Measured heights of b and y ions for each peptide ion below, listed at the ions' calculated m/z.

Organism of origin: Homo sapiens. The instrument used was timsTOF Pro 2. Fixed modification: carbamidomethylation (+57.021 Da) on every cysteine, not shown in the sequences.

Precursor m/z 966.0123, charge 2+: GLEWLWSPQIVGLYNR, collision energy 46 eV
289.16 34 y2
300.16 29 b3
452.23 60 y3
486.23 63 b4
565.31 54 y4
599.32 66 b5
622.33 33 y5
721.40 47 y6
785.40 68 b6
834.48 60 y7
872.43 100 b7
962.54 31 y8
1059.59 87 y9
1097.54 8 b9
1146.63 89 y10
1210.63 23 b10
1309.69 3 b11
1332.71 32 y11
1366.72 22 b12
1445.79 27 y12
1479.80 20 b13
1642.86 23 b14

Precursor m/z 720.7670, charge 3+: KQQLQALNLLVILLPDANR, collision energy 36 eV
360.20 100 y3
405.75 8 b7(2+)
475.23 44 y4
505.80 87 y9(2+)
519.31 84 b9(2+)
572.28 92 y5
575.85 65 b10(2+)
625.39 90 b11(2+)
626.36 23 b5
685.36 16 y6
738.47 96 b13(2+)
798.45 63 y7
911.53 55 y8
924.53 50 b8
1037.61 30 b9
1123.68 58 y10
1150.69 72 b10
1249.76 35 b11

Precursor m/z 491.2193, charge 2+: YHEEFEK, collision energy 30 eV
301.13 83 b2
423.22 79 y3
430.17 72 b3
559.21 62 b4
681.31 54 y5
706.28 100 b5
818.37 51 y6

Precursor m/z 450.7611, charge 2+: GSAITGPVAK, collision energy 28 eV
218.15 20 y2
414.27 18 y4
471.29 22 y5
572.34 100 y6
584.30 12 b7
685.42 51 y7
756.46 16 y8

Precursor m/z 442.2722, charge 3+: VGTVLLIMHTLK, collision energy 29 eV
498.30 91 y4
629.34 100 y5
742.43 68 y6
855.51 51 y7
968.60 71 y8

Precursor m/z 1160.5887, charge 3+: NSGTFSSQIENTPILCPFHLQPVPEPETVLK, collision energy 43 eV
460.31 65 y4
507.22 23 b5
594.25 27 b6
681.28 20 b7
686.41 52 y6
743.92 47 y13(2+)
809.34 100 b8
865.98 43 y15(2+)
912.50 30 y8
922.43 49 b9
945.99 36 y16(2+)
1051.47 38 b10
1107.60 38 y19(2+)
1108.62 28 y10
1165.51 14 b11
1186.57 37 b21(2+)
1215.15 29 y21(2+)
1266.56 33 b12
1279.67 57 y22(2+)
1284.63 50 b23(2+)
1397.68 25 b25(2+)
1639.84 48 y29(2+)

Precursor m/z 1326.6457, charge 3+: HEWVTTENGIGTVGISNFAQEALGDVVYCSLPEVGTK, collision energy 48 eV
305.18 61 y3
404.25 68 y4
453.19 31 b3
552.26 24 b4
577.28 75 y10(2+)
630.35 55 y6
653.30 54 b5
663.31 61 b12(2+)
676.35 27 y12(2+)
712.84 49 b13(2+)
741.35 48 b14(2+)
743.43 37 y7
754.35 20 b6
762.37 58 y14(2+)
830.46 52 y8
841.41 80 b16(2+)
854.43 59 y16(2+)
883.39 13 b7
918.96 51 y17(2+)
982.99 48 y18(2+)
990.49 40 y9
997.44 23 b8
1018.50 50 y19(2+)
1054.46 33 b9
1071.52 35 b20(2+)
1136.04 32 b21(2+)
1149.06 25 y21(2+)
1153.56 57 y10
1167.54 33 b10
1171.56 84 b22(2+)
1228.10 74 b23(2+)
1249.12 57 y23(2+)
1252.62 20 y11
1256.61 31 b24(2+)
1277.63 66 y24(2+)
1314.12 26 b25(2+)
1325.61 32 b12
1327.16 100 y25(2+)
1351.69 42 y12
1363.66 37 b26(2+)
1377.69 34 y26(2+)
1406.20 38 y27(2+)
1413.19 41 b27(2+)
1462.74 7 y28(2+)
1466.72 24 y13
1481.70 23 b14
1523.74 17 y14
1574.74 40 b29(2+)
1594.79 34 b15
1674.80 54 b31(2+)